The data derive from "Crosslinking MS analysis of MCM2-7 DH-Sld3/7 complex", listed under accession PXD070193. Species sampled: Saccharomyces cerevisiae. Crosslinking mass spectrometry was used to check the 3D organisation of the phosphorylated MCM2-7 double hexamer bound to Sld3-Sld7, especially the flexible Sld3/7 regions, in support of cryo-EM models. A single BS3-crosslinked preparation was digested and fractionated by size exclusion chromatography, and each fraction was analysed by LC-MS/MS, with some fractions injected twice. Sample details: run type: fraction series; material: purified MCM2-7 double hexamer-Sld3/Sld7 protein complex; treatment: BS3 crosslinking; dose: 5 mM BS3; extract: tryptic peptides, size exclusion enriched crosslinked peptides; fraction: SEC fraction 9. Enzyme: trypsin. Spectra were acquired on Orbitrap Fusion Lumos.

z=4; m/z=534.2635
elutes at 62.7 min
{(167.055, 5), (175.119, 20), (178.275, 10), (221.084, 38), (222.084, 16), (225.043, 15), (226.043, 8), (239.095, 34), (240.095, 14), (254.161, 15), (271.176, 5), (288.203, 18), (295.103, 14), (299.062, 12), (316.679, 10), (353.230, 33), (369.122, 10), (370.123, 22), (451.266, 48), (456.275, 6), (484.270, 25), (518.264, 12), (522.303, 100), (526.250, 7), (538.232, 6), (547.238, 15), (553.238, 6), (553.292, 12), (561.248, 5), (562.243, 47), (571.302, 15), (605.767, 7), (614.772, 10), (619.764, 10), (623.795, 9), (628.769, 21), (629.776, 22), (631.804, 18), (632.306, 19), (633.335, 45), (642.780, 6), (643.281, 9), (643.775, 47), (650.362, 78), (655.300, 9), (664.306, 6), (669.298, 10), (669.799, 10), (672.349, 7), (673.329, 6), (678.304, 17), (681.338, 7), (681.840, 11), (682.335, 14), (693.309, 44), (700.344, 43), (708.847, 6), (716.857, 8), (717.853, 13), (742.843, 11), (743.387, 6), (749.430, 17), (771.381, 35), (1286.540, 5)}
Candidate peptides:
- RPVMSEAVNDYVVQAYIR plus an aluminium ion in place of three protons (+23.958 Da), site not determined: fairly confident
Protein: DNA replication licensing factor MCM7 (MCM7, P38132)
Taxon: Saccharomyces cerevisiae
Measured neutral mass: 2133.025 Da
Fragment ions:
{(167.055, 5) ?, (175.119, 20) y1, (178.275, 10) ?, (221.084, 38) ?, (222.084, 16) ?, (225.043, 15) ?, (226.043, 8) ?, (239.095, 34) ?, (240.095, 14) ?, (254.161, 15) b2, (271.176, 5) y2-17, (288.203, 18) y2, (295.103, 14) ?, (299.062, 12) ?, (316.679, 10) ?, (353.230, 33) b3, (369.122, 10) ?, (370.123, 22) ?, (451.266, 48) y3, (456.275, 6) a4, (484.270, 25) b4, (518.264, 12) ?, (522.303, 100) y4, (526.250, 7) ?, (538.232, 6) ?, (547.238, 15) ?, (553.238, 6) b10-18^2, (553.292, 12) b5-18, (561.248, 5) ?, (562.243, 47) b10^2, (571.302, 15) b5, (605.767, 7) ?, (614.772, 10) ?, (619.764, 10) ?, (623.795, 9) y10-18^2, (628.769, 21) ?, (629.776, 22) ?, (631.804, 18) ?, (632.306, 19) ?, (633.335, 45) y5-17, (642.780, 6) ?, (643.281, 9) ?, (643.775, 47) b11^2, (650.362, 78) y5, (655.300, 9) ?, (664.306, 6) ?, (669.298, 10) ?, (669.799, 10) ?, (672.349, 7) a6, (673.329, 6) y11-18^2, (678.304, 17) ?, (681.338, 7) ?, (681.840, 11) ?, (682.335, 14) y11^2, (693.309, 44) b12^2, (700.344, 43) b6, (708.847, 6) y12-18^2, (716.857, 8) ?, (717.853, 13) y12^2, (742.843, 11) b13^2, (743.387, 6) a7, (749.430, 17) y6, (771.381, 35) b7, (1286.540, 5) b11}